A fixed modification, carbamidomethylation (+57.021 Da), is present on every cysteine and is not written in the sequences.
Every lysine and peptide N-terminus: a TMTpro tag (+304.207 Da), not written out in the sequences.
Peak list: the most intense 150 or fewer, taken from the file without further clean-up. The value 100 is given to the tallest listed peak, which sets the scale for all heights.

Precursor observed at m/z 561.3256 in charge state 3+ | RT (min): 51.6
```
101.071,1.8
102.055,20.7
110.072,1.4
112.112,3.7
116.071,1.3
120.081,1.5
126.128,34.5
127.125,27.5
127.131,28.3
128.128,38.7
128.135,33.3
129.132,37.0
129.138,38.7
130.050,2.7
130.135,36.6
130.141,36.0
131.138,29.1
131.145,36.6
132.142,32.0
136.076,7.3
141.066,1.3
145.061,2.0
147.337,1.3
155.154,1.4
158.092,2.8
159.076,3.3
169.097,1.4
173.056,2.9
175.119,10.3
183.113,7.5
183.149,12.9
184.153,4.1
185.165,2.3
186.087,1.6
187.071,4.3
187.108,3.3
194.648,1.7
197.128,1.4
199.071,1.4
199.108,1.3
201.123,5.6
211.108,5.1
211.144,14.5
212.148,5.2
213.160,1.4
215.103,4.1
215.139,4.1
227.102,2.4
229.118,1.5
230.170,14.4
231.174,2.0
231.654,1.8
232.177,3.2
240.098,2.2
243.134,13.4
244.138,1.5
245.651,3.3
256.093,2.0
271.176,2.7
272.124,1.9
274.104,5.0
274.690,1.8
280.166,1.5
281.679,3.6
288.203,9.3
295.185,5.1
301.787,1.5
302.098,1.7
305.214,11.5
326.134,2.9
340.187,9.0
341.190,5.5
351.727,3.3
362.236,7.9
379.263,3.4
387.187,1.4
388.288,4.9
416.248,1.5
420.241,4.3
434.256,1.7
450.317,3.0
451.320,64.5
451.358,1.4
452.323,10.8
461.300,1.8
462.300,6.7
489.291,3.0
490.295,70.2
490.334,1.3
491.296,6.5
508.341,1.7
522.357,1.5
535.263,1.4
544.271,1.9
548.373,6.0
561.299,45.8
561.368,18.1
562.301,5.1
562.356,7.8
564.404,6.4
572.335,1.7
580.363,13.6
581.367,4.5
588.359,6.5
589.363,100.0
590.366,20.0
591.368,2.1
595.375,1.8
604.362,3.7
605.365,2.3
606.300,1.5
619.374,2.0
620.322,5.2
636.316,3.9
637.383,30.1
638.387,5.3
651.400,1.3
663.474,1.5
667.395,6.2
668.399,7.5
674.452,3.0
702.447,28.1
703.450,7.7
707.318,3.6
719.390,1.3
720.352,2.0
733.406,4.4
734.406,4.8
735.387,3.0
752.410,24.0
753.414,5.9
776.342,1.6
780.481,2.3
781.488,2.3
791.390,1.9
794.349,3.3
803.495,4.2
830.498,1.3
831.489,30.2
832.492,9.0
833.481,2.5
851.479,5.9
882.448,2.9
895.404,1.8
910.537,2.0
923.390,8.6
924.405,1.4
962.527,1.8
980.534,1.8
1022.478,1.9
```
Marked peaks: 451.320 y1, 580.363 y2, 637.383 y3, 752.410 y4, 851.479 y5, 362.236 b1, 490.295 b2, 589.363 b3, 702.447 b4, 831.489 b5, 562.356 y2-H2O, 281.679 y2-H2O 2+, 619.374 y3-H2O, 734.406 y4-H2O, 735.387 y4-NH3, 572.335 b3-NH3, 462.300 a2, 674.452 a4, 803.495 a5, 145.061 internal DG-CO, 159.076 internal GE-CO, 173.056 internal DG, 185.165 internal VL-CO, 187.071 internal GE, 187.108 internal VD-CO, 201.123 internal EV-CO, 211.108 internal EV-H2O, 213.160 internal VL, 215.103 internal VD, 215.139 internal LE-CO, 229.118 internal EV, 243.134 internal LE, 272.124 internal VDG, 302.098 internal DGE, 101.071 immonium Q, 102.055 immonium E, 305.214 intact tag, 126.128 reporter ion, 127.125 reporter ion, 127.131 reporter ion, 128.128 reporter ion, 128.135 reporter ion, 129.132 reporter ion, 129.138 reporter ion, 130.135 reporter ion, 130.141 reporter ion, 131.138 reporter ion, 131.145 reporter ion, 132.142 reporter ion, 244.138 internal LE isotope, 452.323 y1 isotope, 491.296 b2 isotope, 581.367 y2 isotope, 590.366 b3 isotope, 591.368 b3 2nd isotope, 638.387 y3 isotope, 703.450 b4 isotope, 753.414 y4 isotope, 832.492 b5 isotope
Suggested sequence: GQVLEVDGEK, probability 99%
Modifications: only the fixed ones
Elemental formula: C61[13C]14H126N14[15N]4O24
Mass error: +0.4 ppm
Cleavages seen: 9 of 9
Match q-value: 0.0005

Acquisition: The sample under study is from Arabidopsis thaliana. Recorded for this sample: material: seedlings; medium: MS solid medium. Proteins were digested with trypsin. How were the spectra acquired? On Q Exactive HF, using HCD.